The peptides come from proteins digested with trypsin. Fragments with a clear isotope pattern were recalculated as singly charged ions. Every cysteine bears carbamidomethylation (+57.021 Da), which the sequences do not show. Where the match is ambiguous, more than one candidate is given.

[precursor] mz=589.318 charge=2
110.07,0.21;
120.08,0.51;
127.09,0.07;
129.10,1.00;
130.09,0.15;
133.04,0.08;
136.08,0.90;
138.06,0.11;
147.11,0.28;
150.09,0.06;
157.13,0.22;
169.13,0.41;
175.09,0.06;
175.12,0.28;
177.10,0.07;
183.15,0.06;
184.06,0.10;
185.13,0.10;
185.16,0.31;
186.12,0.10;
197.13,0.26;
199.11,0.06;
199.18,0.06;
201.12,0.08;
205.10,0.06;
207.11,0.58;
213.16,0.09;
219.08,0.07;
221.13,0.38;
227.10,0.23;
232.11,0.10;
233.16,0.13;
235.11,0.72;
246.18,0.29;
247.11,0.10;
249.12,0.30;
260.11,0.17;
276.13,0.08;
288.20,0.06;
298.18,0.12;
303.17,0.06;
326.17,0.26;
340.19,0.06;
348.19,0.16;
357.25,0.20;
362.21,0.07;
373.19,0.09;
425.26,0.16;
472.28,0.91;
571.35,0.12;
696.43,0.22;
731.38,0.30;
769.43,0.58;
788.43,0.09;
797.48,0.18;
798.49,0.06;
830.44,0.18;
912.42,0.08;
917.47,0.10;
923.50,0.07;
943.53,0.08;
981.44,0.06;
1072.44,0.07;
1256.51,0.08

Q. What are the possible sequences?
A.
1. YALVCVPEVK (99%)

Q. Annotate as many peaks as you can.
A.
129.10  y1-H2O+
472.28  y4+
136.08  Imm-Y
235.11  b2+
207.11  a2+
731.38  y6+
246.18  y2+
147.11  y1+
326.17  int VPE
830.44  y7+
348.19  b3+
130.09  y1-NH3+
571.35  y5+
373.19  int LVC
133.04  Imm-C(cam)
943.53  y8+

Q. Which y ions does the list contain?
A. y1, y2, y4, y5, y6, y7 and y8.

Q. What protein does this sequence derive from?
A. SFRICE_018826 (SFRICE_018826, A0A2H1VCN5, Spodoptera frugiperda), residues 619 to 628 (other genes whose proteins hold it: 2).

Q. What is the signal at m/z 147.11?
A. That peak, m/z 147.11, is y1+: the last residue (K), charge 1+.

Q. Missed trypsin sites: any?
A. No site was missed.